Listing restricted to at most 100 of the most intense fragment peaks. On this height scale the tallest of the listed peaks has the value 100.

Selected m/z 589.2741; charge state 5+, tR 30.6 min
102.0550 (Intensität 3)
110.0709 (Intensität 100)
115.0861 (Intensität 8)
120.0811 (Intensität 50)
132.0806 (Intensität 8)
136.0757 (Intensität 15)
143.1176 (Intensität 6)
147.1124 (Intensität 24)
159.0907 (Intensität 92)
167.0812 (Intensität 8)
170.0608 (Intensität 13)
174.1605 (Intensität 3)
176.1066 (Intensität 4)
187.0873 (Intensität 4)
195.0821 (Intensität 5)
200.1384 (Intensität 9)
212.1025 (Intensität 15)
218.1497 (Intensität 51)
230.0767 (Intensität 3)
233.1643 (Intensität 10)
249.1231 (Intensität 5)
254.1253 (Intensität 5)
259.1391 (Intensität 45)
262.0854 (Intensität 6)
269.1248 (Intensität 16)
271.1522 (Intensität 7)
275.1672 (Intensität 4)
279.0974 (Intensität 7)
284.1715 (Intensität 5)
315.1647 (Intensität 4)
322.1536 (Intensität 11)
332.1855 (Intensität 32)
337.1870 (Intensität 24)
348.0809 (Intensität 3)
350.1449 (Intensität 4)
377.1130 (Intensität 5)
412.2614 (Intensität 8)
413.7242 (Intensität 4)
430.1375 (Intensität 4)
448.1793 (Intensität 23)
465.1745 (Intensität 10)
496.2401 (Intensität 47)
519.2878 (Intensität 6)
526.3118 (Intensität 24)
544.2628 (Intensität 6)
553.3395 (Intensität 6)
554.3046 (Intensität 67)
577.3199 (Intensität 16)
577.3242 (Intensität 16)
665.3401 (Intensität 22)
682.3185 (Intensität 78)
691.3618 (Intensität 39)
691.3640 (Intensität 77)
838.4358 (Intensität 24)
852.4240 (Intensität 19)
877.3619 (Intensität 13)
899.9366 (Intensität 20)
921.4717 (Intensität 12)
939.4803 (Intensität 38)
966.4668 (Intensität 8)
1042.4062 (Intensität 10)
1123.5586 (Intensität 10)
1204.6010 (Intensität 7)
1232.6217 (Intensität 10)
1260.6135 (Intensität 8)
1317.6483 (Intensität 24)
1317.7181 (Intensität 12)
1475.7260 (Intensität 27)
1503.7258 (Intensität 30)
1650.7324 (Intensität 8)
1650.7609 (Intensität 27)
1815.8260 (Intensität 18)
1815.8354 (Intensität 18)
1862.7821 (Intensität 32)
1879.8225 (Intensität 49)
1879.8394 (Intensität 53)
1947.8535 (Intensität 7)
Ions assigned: 110.0709 -> imm H, 120.0811 -> imm F, 136.0757 -> imm Y, 147.1124 -> y1, 159.0907 -> imm W, 200.1384 -> y2-H2O, 212.1025 -> PN internal, 218.1497 -> y2, 230.0767 -> ND internal, 249.1231 -> FT internal, 254.1253 -> b2-NH3, 262.0854 -> M(+15.99)N internal, 269.1248 -> PNG internal, 271.1522 -> b2, 279.0974 -> YD internal, 315.1647 -> y3-H2O, 322.1536 -> PSH internal, 377.1130 -> M(+15.99)ND internal, 465.1745 -> WYD internal, 496.2401 -> y4, 526.3118 -> a5, 554.3046 -> b5, 682.3185 -> y5, 691.3640 -> b6, 838.4358 -> b7, 852.4240 -> y7, 921.4717 -> b8-H2O, 939.4803 -> b8, 966.4668 -> y8, 1123.5586 -> b10, 1232.6217 -> a11, 1260.6135 -> b11, 1317.6483 -> b12, 1475.7260 -> a13, 1503.7258 -> b13, 1650.7609 -> b14, 1815.8260 -> b16-CH4SO, 1879.8225 -> b16
Best candidate: NRPSVHFTPSHGWM(+15.99)NDPNGLWYDAK - 0.95
Formula: C132H184N38O38S | Calculated mass: 2941.3354 Da | Precursor mass error: -0.5 ppm | Measured neutral mass: 2941.334 Da | Specificity: one end was not made by the enzyme | Order not shown by the fragments: N1-R2, P3-V5, P9-S10, N15-D16, G19-L20, Y22-D23

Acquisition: The proteins underwent trypsin digestion.